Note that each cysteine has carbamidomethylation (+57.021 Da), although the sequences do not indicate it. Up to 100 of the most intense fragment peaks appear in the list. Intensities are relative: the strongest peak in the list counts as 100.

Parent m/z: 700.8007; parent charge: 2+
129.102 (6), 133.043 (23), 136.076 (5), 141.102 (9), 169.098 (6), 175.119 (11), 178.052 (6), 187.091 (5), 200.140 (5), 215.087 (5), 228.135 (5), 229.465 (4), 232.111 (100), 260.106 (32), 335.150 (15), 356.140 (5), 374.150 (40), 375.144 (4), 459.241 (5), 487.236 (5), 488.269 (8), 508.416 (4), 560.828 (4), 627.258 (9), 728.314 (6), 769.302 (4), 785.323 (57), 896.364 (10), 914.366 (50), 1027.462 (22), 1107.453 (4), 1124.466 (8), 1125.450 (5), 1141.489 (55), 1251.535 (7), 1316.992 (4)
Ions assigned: no ion series assigned
Ranked matches: no reliable match
Precursor neutral mass: 1399.587 Da

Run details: The digest was prepared with trypsin. Analysis was carried out on Q Exactive HF.